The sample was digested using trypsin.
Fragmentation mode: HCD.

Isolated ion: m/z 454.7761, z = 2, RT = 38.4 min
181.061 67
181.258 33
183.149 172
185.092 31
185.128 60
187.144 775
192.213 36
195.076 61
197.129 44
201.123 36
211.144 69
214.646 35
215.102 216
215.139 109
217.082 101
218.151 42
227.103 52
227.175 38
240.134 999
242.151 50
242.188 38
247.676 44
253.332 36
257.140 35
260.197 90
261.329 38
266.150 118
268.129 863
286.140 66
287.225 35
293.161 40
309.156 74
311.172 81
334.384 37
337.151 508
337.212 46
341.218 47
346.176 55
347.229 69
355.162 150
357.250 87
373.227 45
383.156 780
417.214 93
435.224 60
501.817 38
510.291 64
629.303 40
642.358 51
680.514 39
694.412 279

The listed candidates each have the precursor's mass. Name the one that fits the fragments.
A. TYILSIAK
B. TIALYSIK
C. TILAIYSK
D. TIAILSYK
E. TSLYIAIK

It is B, TIALYSIK. Compare the matched b and y ions: 1 for A, 5 for B, 3 for C, 3 for D and 1 for E.

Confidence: 95%
What each peak is:
m/z 260.197: y2
m/z 347.229: y3
m/z 510.291: y4
m/z 694.412: y6
m/z 215.139: b2
m/z 242.188: y2-18
m/z 197.129: b2-18
m/z 187.144: a2
m/z 435.224: internal ALYS